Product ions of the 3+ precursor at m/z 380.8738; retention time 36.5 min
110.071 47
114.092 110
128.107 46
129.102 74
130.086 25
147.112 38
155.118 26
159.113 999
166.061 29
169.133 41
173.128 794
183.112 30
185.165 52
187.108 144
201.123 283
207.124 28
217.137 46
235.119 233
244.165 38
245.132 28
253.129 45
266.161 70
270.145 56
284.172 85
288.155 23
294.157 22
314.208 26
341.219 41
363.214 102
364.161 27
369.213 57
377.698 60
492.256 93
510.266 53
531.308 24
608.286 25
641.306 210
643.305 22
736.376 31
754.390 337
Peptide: SVTVIMEPHK
Certainty: 99%
Modified residues: none
Calculated mass: 1139.6009 Da
Explained intensity: 89%
Backbone bonds with an ion: 7 of 9
Protein's organism: Homo sapiens
Observed mass: 1139.600 Da
Order not shown by the fragments: S1-V2, E7-P8
Interpreted peaks: 159.113 a(2); 173.128 int VT-CO; 754.390 y(6); 201.123 int VT; 235.119 int PH; 641.306 y(5); 187.108 b(2); 363.214 y(3)-H2O; 492.256 y(4)-H2O; 284.172 y(2); 129.102 y(1)-H2O; 266.161 y(2)-H2O; 377.698 y(6)(2+); 369.213 b(4)-H2O; 270.145 b(3)-H2O; 510.266 y(4); 110.071 H immonium; 217.137 int IM-CO; 147.112 y(1); 736.376 y(6)-H2O; 183.112 int VT-H2O; 207.124 int PH-CO; 245.132 int IM; 364.161 int EPH; 314.208 int TVI; 130.086 y(1)-NH3; 288.155 b(3)

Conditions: Species of origin: Homo sapiens. Digestion was done with trypsin. Fragmentation type: HCD.